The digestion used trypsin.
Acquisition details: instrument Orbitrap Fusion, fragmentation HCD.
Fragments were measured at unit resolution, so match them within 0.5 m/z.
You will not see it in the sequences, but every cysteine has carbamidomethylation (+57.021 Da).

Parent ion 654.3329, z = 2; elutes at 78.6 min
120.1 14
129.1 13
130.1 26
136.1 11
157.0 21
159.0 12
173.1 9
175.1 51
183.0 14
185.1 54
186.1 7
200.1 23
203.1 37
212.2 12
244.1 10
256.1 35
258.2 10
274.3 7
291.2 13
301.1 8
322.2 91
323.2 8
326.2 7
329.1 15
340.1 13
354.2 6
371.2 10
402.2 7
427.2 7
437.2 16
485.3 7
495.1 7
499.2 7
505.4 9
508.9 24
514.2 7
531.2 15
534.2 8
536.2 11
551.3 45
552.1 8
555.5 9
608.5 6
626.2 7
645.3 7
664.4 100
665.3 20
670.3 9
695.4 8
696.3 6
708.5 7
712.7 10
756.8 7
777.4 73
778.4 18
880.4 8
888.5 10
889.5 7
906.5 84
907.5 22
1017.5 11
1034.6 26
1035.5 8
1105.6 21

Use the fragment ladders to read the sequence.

Taking the precursor at m/z 654.3329 with its charge of 2+, we get a neutral mass of 1306.651 Da.

y series, read from the C-terminus, beginning at water plus a proton (19.018):
y2 322.2: +303.2 = maybe F + R, or M(+15.99) + R; order not shown
y3 437.2: +115.0 = D
y4 551.3: +114.1 = N
y5 664.4: +113.1 = L/I
y6 777.4: +113.0 = L/I
y7 906.5: +129.1 = E
y8 1034.6: +128.1 = K/Q
y9 1105.6: +71.0 = A
Subtracting the last y ion from MH+: 202.1 = maybe A + M, or D + S, or T + T; order not shown

With a proton (1.007) as the starting point, the b ladder from the N-terminus reads:
b2 203.1: +202.1 = maybe A + M, or D + S, or T + T; order not shown
b3 274.3: +71.2 = A
b4 402.2: +127.9 = K/Q
b5 531.2: +129.0 = E

Reading, N- to C-terminus: <202.1>A(K/Q)ELLND<303.2> (unresolved stretches are given as masses). Mass does not tell L from I, so L stands for either.

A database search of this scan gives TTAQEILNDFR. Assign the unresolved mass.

202.1: TT, 202.095 by calculation
303.2: FR, 303.170 by calculation
Whole peptide: calculated 1306.652 Da, measured 1306.651.

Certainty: 99%
Identified fragments: {"F immonium": 120.1, "y1-H2O": 157.0, "y1 or a2": 175.1, "b2-H2O": 185.1, "b2": 203.1, "b3-H2O": 256.1, "b3": 274.3, "y2": 322.2, "b4": 402.2, "y3": 437.2, "y8-H2O++": 508.9, "b5-NH3": 514.2, "b5": 531.2, "y4-NH3": 534.2, "y4": 551.3, "y4 isotope": 552.1, "prec-H2O++": 645.3, "y5": 664.4, "y5 isotope": 665.3, "y6": 777.4, "y6 isotope": 778.4, "y7-H2O": 888.5, "y7": 906.5, "y7 isotope": 907.5, "y8-NH3": 1017.5, "y8": 1034.6, "y8 isotope": 1035.5, "y9": 1105.6}